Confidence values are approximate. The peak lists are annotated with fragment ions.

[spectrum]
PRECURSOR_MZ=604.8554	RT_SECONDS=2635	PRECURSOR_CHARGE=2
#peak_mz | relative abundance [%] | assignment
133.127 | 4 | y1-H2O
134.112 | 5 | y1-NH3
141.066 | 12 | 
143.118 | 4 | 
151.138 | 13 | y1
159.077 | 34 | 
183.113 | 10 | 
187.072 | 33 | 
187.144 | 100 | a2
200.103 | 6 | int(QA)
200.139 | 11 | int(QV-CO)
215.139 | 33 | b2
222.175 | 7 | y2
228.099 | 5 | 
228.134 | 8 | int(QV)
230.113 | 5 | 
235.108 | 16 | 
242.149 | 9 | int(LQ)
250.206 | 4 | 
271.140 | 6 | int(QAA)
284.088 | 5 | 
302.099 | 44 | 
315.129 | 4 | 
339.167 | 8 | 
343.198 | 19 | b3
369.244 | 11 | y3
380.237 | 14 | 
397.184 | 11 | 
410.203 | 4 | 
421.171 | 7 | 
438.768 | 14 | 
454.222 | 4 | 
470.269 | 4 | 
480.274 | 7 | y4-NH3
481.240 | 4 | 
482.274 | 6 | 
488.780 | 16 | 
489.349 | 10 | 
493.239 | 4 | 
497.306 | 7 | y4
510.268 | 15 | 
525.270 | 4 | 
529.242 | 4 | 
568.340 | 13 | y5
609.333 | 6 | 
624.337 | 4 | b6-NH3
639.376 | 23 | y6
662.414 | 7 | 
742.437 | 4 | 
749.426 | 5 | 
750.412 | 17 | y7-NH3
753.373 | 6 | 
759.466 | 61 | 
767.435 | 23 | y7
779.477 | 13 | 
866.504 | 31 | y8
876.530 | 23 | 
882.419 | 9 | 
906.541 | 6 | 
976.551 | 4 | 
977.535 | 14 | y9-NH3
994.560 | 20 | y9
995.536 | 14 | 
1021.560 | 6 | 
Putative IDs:
1) TLQVQAAQFAK[Label:2H(4)] [0.99]
Elemental formula: C54H85[2H]4N15O16
Theoretical neutral mass: 1207.6863 Da
Precursor mass error: +8.2 ppm
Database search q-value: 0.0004
From protein: Biogenesis of lysosome-related organelles complex 1 subunit 1 (BLOC1S1, P78537)
Neutral mass: 1207.696 Da

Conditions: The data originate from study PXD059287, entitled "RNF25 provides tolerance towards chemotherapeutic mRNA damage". This sample is of Homo sapiens origin. The peptides result from digestion with trypsin. Peptides were fragmented with HCD and the spectra were recorded on Q Exactive Plus.